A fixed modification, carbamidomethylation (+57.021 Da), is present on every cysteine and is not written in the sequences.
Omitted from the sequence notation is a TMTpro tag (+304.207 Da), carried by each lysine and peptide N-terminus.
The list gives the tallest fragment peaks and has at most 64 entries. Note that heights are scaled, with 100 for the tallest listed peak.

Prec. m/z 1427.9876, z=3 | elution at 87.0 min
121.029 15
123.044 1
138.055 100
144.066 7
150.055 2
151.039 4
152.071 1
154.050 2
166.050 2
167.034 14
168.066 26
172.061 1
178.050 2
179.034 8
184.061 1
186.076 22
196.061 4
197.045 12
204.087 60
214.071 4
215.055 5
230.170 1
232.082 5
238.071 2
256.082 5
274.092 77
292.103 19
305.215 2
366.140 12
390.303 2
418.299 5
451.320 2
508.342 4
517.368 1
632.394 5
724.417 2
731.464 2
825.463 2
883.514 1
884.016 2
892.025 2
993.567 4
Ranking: {"IVDVNLTSEGK carrying about 2499 Da of N-glycan of unsettled composition": "90%"}
Ion assignments: y1 +K 451.320; y2 +G 508.342; y4 +SE 724.417; y5 +T 825.463; b1 +I 418.299; b2 +V 517.368; b3 +D 632.394; b4 +V 731.464; a1 390.303; oxonium HexNAc fragment 138.055; oxonium HexNAc fragment 144.066; oxonium HexNAc-2H2O 168.066; oxonium HexNAc-H2O 186.076; oxonium HexNAc 204.087; oxonium HexHexNAc 366.140; Y0(2+) 892.025; Y1(2+) 993.567; tag ion 305.215

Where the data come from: The sample is from Mus musculus. Conditions of this sample: run type: fraction series; material: leukemia cells from xenograft; health: CRLF2-rearranged Ph-like B-cell acute lymphoblastic leukemia; treatment: ruxolitinib in vivo; extract: TiO2 phosphopeptide enrichment; mixed channels: ruxolitinib 0, 3, 7, 28, 56 days in two xenograft models; fraction: 20. Digestion protease: trypsin. Instrument = Q Exactive HF; fragmentation = HCD.